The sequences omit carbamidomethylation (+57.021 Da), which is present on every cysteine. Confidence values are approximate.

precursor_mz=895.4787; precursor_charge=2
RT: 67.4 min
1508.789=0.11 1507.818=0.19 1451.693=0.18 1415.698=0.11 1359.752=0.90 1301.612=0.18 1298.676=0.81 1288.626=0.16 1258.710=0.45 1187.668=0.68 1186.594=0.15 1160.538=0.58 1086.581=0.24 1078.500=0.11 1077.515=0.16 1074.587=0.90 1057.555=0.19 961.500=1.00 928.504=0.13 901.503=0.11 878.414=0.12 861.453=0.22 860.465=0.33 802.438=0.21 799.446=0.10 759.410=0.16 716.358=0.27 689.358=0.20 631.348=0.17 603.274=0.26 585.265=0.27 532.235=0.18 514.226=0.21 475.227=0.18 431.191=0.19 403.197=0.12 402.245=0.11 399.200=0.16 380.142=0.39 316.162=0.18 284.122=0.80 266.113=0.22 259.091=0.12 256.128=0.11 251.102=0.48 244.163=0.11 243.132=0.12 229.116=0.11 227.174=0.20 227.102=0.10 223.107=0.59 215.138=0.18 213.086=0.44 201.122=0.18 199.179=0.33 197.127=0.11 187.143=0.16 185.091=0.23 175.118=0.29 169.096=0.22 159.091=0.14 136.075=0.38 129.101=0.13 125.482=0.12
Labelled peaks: y1 at 175.118 | y3 at 402.245 | y5 at 631.348 | y6 at 759.410 | y8 at 961.500 | y9 at 1074.587 | y10 at 1187.668 | y11 at 1258.710 | y12 at 1359.752 | b2 at 213.086 | b3 at 284.122 | b4 at 431.191 | b5 at 532.235 | b6 at 603.274 | b7 at 716.358 | y9-NH3 at 1057.555 | b3-H2O at 266.113 | b5-H2O at 514.226 | b6-H2O at 585.265 | a2 at 185.091 | a3 at 256.128 | a4 at 403.197 | internal PA at 169.096 | internal LT-CO at 187.143 | internal LT-H2O at 197.127 | internal LL-CO at 199.179 | internal LT at 215.138 | internal LL at 227.174 | internal PAF at 316.162
First choice: DPAFTALLTTQTQVQR
Posterior probability: 99%
Alternatives: none in contention
Modified residues: none
Chemical formula: C78H128N22O26
Calculated monoisotopic mass: 1788.9370 Da
Error: +3.3 ppm
Bonds covered: 11 of 15
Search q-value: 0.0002
From protein: Cysteine-rich secretory protein 3 (CRISP3, P54108)
Position in protein: 25-40
Precursor neutral mass: 1788.943 Da
Residues whose order the peaks leave open: D1-P2, T12-Q13, V14-Q15

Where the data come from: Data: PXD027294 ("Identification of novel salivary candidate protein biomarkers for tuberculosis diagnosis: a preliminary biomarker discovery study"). In terms of species, the sample is from Homo sapiens. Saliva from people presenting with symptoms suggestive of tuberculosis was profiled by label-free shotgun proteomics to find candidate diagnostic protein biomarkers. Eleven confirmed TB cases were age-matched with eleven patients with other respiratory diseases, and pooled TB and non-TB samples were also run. Experimental condition: material: saliva. Digestion of the proteins employed trypsin. Tandem mass spectra were obtained on Q Exactive by means of HCD fragmentation.